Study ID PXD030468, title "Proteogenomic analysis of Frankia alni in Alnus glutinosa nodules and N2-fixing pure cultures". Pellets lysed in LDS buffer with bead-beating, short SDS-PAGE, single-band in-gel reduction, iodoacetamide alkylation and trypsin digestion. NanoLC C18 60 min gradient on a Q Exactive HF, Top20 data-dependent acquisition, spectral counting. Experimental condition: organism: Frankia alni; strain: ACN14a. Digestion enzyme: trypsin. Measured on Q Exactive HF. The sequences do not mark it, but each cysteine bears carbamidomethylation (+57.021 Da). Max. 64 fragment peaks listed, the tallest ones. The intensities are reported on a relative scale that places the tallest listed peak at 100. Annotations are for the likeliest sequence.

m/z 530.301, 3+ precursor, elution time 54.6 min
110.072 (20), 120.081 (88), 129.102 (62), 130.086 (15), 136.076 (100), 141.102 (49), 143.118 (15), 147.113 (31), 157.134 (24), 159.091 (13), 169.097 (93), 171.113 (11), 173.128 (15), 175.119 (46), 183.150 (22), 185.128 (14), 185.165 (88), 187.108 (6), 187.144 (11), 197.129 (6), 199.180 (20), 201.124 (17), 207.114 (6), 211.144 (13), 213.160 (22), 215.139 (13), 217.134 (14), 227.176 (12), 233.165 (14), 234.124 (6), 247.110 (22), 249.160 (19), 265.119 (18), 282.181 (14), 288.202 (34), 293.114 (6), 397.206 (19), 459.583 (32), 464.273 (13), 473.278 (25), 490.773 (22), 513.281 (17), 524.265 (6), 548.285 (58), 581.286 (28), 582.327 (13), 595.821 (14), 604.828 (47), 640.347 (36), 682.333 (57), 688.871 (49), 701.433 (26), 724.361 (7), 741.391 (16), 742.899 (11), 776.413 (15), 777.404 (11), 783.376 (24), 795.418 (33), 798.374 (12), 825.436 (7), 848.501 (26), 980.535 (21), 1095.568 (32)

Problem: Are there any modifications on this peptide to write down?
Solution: Yes, this peptide carries deamidation on N6.

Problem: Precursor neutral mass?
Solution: The neutral mass is 1587.881 Da, from (m/z − 1.00728) × 3.

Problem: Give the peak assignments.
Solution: 120.081 imm F, 175.119 y1, 185.165 a2, 213.160 b2, 282.181 int LPA, 397.206 int PALN[Deamidated], 459.583 y13(3+), 490.773 y9(2+), 524.265 y4, 548.285 y10(2+), 581.286 y5, 582.327 int PALN[Deamidated]GK, 595.821 y11-H2O(2+), 604.828 y11(2+), 640.347 y12(2+), 682.333 y6, 688.871 y13(2+), 777.404 y7-H2O, 795.418 y7, 980.535 y9, 1095.568 y10

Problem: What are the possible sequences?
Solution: VLPALN[Deamidated]GKLTGMAFR
Est. probability: 0.99